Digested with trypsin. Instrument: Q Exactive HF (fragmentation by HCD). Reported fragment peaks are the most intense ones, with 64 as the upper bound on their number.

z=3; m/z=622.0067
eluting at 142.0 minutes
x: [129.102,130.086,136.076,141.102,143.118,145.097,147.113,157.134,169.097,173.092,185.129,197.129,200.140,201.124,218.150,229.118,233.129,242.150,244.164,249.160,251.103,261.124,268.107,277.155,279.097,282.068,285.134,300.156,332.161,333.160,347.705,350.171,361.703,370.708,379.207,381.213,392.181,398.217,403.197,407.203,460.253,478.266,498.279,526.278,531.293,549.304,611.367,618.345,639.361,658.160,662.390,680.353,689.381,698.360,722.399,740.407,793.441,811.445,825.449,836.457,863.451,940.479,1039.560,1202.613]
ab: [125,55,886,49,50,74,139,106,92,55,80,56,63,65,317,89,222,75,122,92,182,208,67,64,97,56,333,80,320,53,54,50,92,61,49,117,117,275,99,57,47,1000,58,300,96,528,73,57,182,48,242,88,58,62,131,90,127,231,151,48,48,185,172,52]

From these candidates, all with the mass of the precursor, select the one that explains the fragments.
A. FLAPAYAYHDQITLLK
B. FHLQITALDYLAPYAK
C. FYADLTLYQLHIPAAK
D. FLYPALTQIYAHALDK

Chosen: B (FHLQITALDYLAPYAK).

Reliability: 0.99
Fragment ions:
y1-18	129.102
y1-17	130.086
immonium Y	136.076
internal AP-28	141.102
internal TA-28	145.097
y1	147.113
internal AL-28	157.134
internal AP	169.097
internal TA	173.092
internal AL	185.129
y2-18	200.140
y2-17	201.124
y2	218.150
internal LD	229.118
internal PY-28	233.129
internal LQ	242.150
internal YL-28	249.160
internal DY-28	251.103
internal PY	261.124
internal YL	277.155
internal DY	279.097
b2	285.134
internal ALD	300.156
internal APY	332.161
b6-18^2+	361.703
b6^2+	370.708
internal HLQ	379.207
y3	381.213
internal LDY	392.181
b3	398.217
internal APYA	403.197
y4-18	460.253
y4	478.266
a4	498.279
b4	526.278
y5	549.304
a5	611.367
b5	639.361
y6	662.390
b6-18	722.399
b6	740.407
b7-18	793.441
b7	811.445
y7	825.449
y8	940.479
b9	1039.560
b10	1202.613